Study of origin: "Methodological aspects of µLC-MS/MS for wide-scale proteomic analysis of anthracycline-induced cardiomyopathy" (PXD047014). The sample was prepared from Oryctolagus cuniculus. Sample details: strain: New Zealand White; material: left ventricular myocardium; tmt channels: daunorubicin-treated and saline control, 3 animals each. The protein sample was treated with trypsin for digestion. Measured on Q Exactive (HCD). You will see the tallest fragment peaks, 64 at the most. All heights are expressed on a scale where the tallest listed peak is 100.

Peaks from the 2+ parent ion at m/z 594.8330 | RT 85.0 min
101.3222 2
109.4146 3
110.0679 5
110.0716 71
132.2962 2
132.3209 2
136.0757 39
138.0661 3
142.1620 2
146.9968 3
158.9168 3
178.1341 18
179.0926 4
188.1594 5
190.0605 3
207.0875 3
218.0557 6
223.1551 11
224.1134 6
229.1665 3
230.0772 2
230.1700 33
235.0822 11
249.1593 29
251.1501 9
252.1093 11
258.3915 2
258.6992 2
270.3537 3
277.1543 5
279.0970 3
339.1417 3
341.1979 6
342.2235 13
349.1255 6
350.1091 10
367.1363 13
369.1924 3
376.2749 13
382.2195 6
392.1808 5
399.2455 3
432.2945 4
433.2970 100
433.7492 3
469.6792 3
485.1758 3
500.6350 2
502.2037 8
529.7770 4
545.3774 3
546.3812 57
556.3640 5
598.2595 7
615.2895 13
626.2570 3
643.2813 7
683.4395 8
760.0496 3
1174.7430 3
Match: LYDNHLGK[TMT6plex]
Match probability: 0.99
PTMs: a TMT 6/10/11-plex tag on K8; Chemical formula: C51[13C]4H86N13[15N]O15; Mass error: +1.1 ppm; Order not shown by the fragments: L1-Y2
Fragment annotation: imm(H) at 110.0716, imm(Y) at 136.0757, int HL-CO at 223.1551, int NH-CO at 224.1134, int DN at 230.0772, intact tag at 230.1700, a2+ at 249.1593, int HL at 251.1501, int NH at 252.1093, b2+ at 277.1543, int YD at 279.0970, y4++ at 342.2235, int DNH at 367.1363, y1+ at 376.2749, b3+ at 392.1808, y5++ at 399.2455, y2+ at 433.2970, y7-NH3++ at 529.7770, y3+ at 546.3812, a5+ at 615.2895, b5-NH3+ at 626.2570, b5+ at 643.2813, y4+ at 683.4395